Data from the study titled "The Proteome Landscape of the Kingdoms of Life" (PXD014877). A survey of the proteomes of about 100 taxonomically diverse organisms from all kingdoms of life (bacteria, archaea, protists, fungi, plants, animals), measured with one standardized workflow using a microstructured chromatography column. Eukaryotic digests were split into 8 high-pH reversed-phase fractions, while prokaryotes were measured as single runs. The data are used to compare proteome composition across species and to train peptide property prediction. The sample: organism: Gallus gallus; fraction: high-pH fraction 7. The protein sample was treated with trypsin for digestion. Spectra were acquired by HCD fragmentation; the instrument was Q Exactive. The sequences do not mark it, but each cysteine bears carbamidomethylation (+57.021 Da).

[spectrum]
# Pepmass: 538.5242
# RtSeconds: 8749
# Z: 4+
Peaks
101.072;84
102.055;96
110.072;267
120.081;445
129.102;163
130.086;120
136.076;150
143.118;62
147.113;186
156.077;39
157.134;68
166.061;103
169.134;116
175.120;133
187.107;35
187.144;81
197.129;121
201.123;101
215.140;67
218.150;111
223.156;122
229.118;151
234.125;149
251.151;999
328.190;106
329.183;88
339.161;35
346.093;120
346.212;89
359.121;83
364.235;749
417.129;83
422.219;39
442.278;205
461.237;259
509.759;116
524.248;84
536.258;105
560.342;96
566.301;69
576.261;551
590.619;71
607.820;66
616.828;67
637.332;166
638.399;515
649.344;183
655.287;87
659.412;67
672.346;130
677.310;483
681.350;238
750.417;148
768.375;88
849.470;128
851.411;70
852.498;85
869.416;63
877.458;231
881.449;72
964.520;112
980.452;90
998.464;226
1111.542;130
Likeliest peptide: LHLPSFDAHLTELTDDQAK
Probability: 99%
Chemical formula: C95H147N25O32
Monoisotopic mass: 2150.0644 Da
Precursor mass error: +1.5 ppm
Intensity explained: 59%
Cleavages seen: 13 of 18
Neutral mass: 2150.068 Da
Cleavage: one end was not made by the enzyme
Peaks accounted for:
147.113 y_1
218.150 y_2
346.212 y_3
461.237 y_4
576.261 y_5
677.310 y_6
339.161 y_6^2
251.151 b_2
364.235 b_3
881.449 b_8
509.759 b_9^2
566.301 b_10^2
616.828 b_11^2
681.350 b_12^2
129.102 y_1-H2O
130.086 y_1-NH3
201.123 y_2-NH3
329.183 y_3-NH3
607.820 b_11-H2O^2
672.346 b_12-H2O^2
223.156 a_2
187.144 int(LT-CO)
197.129 int(LT-H2O)
215.140 int(LT)
359.121 int(DDQ)
655.287 int(PSFDAH)
101.072 immonium Q
102.055 immonium E
110.072 immonium H
120.081 immonium F